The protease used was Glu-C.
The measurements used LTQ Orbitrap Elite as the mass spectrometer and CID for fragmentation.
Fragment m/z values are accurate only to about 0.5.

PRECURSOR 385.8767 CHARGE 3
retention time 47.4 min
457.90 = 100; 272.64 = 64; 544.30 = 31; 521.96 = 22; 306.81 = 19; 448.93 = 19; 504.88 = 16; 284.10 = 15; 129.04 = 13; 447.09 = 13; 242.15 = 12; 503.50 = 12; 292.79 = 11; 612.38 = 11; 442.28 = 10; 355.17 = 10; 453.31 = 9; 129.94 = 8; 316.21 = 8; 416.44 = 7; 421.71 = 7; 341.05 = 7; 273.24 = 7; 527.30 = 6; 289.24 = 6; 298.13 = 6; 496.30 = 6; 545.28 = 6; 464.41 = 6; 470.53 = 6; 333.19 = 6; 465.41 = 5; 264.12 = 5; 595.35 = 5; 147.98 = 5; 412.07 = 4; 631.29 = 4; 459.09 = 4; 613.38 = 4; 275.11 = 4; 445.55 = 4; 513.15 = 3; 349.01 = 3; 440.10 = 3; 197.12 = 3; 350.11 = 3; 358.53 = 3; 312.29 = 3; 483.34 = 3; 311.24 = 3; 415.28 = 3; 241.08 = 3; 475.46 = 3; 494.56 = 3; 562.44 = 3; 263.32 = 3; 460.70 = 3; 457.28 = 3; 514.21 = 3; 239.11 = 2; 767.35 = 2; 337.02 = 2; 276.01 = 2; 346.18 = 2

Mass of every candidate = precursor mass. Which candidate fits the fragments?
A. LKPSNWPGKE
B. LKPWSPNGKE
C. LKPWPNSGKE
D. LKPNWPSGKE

B
Matched b and y ion counts: 8 for A, 17 for B, 12 for C and 9 for D.

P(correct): 99%
Matched peaks:
m/z 147.98: y_1
m/z 242.15: b_2
m/z 272.64: y_5^2+
m/z 306.81: b_5^2+
m/z 311.24: a_3
m/z 316.21: y_6^2+ or y_3-17
m/z 333.19: y_3
m/z 355.17: b_6^2+
m/z 447.09: y_4
m/z 448.93: y_8-18^2+
m/z 457.90: y_8^2+
m/z 504.88: b_9^2+
m/z 521.96: y_9^2+
m/z 544.30: y_5
m/z 545.28: y_5 isotope
m/z 612.38: b_5
m/z 613.38: b_5 isotope
m/z 631.29: y_6